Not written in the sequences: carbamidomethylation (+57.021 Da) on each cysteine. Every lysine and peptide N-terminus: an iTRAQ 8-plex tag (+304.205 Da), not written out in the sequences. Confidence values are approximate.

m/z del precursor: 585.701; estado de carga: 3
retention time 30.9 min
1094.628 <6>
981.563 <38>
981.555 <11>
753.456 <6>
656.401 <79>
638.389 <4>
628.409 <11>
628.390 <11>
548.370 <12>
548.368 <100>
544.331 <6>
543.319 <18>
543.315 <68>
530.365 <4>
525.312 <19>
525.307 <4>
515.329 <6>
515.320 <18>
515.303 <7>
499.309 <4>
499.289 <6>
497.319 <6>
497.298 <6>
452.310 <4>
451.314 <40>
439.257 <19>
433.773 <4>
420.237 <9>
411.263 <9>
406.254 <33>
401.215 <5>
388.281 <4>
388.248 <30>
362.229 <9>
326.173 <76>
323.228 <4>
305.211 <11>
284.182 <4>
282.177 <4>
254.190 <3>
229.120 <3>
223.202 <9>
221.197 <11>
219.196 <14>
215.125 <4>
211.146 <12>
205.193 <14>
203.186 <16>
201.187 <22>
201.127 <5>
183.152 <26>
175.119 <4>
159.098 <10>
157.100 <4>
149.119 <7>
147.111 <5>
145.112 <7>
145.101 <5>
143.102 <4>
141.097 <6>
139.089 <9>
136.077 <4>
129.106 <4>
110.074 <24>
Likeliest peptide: THLPIDLLPK (confidence 99%)
Modified residues: only the fixed ones | Explained intensity: 34% | Backbone bonds with an ion: 8 of 9 | Residues the ladder does not order: none
Assignments: 451.31 (y1+) | 548.37 (y2+) | 406.25 (b1+) | 543.32 (b2+) | 656.40 (b3+) | 753.46 (b4+) | 433.77 (b5++) | 981.56 (b6+) | 525.31 (b2-H2O+) | 638.39 (b3-H2O+) | 515.32 (a2+) | 628.41 (a3+) | 439.26 (int. LPID) | 110.07 (Imm-H) | 305.21 (cleaved tag)

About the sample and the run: Sample: Felis catus. The sample: time: 7 days post-infection. Protease: trypsin. The spectra were recorded on TripleTOF 5600.